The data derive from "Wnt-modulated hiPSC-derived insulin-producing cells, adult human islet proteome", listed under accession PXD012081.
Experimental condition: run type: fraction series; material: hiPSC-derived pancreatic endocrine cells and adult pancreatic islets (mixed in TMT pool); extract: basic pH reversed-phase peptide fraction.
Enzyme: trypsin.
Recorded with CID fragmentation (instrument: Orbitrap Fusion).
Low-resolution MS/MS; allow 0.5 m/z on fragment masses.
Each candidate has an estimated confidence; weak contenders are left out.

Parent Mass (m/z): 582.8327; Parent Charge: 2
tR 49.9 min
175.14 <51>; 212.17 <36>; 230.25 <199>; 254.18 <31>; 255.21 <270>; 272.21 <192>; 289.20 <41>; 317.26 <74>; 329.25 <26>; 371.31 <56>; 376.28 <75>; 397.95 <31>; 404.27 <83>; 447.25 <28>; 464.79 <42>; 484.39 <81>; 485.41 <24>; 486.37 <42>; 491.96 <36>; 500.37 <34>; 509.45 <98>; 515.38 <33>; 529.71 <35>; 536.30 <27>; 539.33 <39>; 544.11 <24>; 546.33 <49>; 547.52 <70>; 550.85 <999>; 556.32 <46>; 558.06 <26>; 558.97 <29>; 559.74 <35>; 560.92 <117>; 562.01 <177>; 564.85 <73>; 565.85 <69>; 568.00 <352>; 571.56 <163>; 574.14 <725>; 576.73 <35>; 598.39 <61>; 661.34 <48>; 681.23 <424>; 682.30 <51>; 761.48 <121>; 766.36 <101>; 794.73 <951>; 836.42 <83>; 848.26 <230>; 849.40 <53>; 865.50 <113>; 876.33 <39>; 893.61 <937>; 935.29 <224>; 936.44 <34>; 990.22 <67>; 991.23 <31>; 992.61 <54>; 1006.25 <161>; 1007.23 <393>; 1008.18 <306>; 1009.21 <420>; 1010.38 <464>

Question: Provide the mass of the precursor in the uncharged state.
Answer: Neutral mass = 2 × (m/z − 1.00728) = 1163.651 Da.

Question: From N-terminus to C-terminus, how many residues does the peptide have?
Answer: 8 amino acid residues.

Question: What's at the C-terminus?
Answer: R (arginine).

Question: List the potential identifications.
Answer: (+229.16)-SSYNLVPR
Confidence in the match: firm, 99%
Next best: n/a

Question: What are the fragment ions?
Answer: 175.14: y1, 272.21: y2, 371.31: y3, 484.39: y4, 598.39: y5, 761.48: y6, 848.26: y7, 317.26: b1, 404.27: b2, 681.23: b4, 893.61: b6, 254.18: y2-H2O, 255.21: y2-NH3, 289.20: a1, 376.28: a2, 539.33: a3, 865.50: a6, 574.14: precursor-H2O 2+, 485.41: y4 13C, 682.30: b4 13C, 849.40: y7 13C

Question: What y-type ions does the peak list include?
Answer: y1, y2, y3, y4, y5, y6 and y7.

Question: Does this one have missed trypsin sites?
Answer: Count: 0.

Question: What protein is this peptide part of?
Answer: Dihydroxyacetone phosphate acyltransferase (GNPAT, O15228), residues 345 to 352.